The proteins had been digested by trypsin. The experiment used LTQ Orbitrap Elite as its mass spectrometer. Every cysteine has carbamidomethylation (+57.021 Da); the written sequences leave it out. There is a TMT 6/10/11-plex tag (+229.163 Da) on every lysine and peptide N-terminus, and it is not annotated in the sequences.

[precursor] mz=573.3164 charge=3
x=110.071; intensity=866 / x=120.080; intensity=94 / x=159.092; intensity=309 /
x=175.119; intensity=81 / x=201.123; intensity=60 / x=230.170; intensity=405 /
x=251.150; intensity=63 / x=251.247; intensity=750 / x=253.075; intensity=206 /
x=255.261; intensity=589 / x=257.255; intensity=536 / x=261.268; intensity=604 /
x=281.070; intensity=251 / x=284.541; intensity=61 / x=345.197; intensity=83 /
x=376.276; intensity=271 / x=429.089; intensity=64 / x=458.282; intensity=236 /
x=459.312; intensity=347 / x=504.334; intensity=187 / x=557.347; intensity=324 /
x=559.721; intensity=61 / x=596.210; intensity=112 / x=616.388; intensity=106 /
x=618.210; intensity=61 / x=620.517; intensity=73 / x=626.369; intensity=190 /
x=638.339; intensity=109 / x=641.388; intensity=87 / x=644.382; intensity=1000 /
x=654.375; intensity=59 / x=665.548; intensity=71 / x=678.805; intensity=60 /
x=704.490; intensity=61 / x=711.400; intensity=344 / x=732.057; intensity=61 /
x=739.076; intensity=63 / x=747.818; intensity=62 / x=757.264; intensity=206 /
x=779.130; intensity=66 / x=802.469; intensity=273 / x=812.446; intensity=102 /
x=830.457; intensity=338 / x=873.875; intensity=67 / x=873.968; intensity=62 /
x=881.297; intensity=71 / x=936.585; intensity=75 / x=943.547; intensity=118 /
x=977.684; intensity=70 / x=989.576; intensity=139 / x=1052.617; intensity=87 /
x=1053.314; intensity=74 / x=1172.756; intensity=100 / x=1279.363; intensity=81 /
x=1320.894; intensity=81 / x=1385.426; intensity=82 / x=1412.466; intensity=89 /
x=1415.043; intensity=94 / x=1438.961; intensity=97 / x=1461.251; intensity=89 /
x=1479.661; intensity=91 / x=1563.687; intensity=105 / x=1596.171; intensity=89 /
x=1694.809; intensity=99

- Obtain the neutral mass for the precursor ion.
  Applying (m/z − 1.00728) × 3 yields 1716.927 Da.

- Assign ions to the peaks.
  H immonium	110.07
W immonium	159.09
tag ion	230.17
b1	345.20
y1	376.28
b2	458.28
y2-CH4SO	459.31
b3	557.35
a4	616.39
b4-H2O	626.37
y3	638.34
b4	644.38
y4-CH4SO	711.40
a5	802.47
b5-H2O	812.45
b5	830.46
b6	943.55

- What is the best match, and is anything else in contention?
  DLVSWIHDM(ox)K (99%)